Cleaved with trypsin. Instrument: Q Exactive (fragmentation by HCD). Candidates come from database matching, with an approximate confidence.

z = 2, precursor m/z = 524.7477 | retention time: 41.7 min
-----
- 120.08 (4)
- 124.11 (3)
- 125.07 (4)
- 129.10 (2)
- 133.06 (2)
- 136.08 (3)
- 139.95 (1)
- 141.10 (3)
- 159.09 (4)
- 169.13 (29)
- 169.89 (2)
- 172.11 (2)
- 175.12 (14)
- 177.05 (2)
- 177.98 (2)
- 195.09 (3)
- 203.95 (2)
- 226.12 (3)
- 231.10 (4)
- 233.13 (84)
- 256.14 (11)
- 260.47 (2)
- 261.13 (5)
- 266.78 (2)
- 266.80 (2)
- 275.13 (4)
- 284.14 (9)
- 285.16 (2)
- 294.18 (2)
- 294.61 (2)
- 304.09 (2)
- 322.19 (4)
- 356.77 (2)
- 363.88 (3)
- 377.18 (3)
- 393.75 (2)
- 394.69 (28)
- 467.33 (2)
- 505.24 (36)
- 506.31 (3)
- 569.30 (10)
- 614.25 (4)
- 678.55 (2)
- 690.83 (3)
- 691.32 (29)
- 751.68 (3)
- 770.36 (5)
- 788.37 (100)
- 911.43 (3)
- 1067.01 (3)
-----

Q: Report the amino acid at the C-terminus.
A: Arginine, symbol R.

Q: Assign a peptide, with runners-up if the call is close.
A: M(+15.99)LPWGASDR (0.99)

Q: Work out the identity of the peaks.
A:
ion	m/z
y1	175.12
y3	377.18
y5	505.24
y6	691.32
y7	788.37
y7^2	394.69
b2	261.13
y7-18	770.36
b3-64	294.18
a2	233.13
int PW-28	256.14
int PW	284.14
int PWGASD	614.25
Imm-W	159.09

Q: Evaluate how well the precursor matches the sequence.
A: Computed m/z 524.7477, giving +0.1 ppm error.

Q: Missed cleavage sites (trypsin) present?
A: None.